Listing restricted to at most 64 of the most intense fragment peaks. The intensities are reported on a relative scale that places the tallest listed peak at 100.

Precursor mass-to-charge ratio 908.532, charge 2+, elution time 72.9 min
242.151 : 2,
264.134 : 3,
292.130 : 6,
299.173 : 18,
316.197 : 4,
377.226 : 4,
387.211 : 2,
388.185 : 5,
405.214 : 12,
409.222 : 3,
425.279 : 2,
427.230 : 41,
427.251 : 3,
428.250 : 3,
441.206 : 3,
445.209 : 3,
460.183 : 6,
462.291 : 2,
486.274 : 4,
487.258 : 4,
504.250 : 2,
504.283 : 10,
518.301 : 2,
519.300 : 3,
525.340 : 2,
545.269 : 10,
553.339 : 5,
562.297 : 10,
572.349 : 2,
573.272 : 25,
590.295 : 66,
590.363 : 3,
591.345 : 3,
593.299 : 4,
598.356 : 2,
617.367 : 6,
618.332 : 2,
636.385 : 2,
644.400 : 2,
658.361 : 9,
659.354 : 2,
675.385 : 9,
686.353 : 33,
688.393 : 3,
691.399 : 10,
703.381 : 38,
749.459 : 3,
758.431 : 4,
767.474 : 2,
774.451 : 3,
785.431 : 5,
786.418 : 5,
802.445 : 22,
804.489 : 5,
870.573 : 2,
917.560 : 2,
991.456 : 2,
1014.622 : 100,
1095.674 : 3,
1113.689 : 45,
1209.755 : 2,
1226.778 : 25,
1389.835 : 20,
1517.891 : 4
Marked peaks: y4 (462.291), y6 +TQ (691.399), y7 +L (804.489), y8 +I (917.560), y9 +P (1014.622), y10 +V (1113.689), y11 +L (1226.778), y12 +Y (1389.835), y13 +Q (1517.891), b3 +[Carbamidomethyl]-GAL (299.173), b4 +Q (427.230), b5 +Y (590.295), b6 +L (703.381), b7 +V (802.445), y5-H2O (572.349), y10-H2O (1095.674), y11-NH3 (1209.755), b4-H2O (409.222), b5-NH3 (573.272), b6-NH3 (686.353), b7-NH3 (785.431), a5 (562.297), a6 (675.385), a7 (774.451), int(LQ) (242.151), int(QY-CO) (264.134), int(QY) (292.130), int(LQY) (405.214), int(PILT) (425.279), int(QYLV) (504.283), int(LQYL) (518.301), int(PILTQ) (553.339)
Assignment: [Carbamidomethyl]-GALQYLVPILTQTLTK
Assignment confidence: more likely than not
Also possible: none
Measured neutral mass: 1815.049 Da

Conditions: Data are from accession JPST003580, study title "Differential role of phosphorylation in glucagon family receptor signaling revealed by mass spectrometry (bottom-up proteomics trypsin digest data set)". Sample origin: Homo sapiens. Recorded for this sample: strain: FreeStyle 293-F; material: cells; treatment: vehicle (DMSO); time: 10 min. The protease here was trypsin.